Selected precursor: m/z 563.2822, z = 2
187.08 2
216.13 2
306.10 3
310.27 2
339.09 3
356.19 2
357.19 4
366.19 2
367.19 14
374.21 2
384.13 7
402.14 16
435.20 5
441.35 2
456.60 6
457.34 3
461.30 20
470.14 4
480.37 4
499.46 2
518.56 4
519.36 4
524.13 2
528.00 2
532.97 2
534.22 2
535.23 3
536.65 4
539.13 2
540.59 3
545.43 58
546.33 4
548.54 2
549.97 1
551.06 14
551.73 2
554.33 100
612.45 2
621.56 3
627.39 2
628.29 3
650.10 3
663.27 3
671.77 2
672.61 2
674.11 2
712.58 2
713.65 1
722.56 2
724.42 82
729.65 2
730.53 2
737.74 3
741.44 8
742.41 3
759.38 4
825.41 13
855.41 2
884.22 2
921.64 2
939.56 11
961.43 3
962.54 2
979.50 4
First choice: ADNTPFIGYK
Conf.: 99%
Modified residues: none | Molecular formula: C52H76N12O16 | Calculated mass: 1124.5502 Da | Explained intensity: 60% | Bonds covered: 6 of 9 | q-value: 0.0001 | Observed mass: 1124.550 Da | Order taken from the database: A1-D2, P5-F6, G8-Y9
Assignments: 367.19 y3; 384.13 b4-H2O; 402.14 b4; 461.30 y8-H2O++; 480.37 y4; 554.33 prec-H2O++; 628.29 b6-H2O; 724.42 y6; 741.44 b7-H2O; 759.38 b7; 825.41 y7; 939.56 y8; 961.43 b9-H2O; 962.54 b9-H2O 13C; 979.50 b9

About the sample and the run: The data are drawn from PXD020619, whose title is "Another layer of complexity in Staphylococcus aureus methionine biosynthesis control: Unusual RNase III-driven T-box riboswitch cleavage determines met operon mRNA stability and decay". Source species: Staphylococcus aureus subsp. aureus str. Newman. Proteins were digested with trypsin. Ions fragmented via CID. MS2 resolution: low (0.5 m/z tolerance).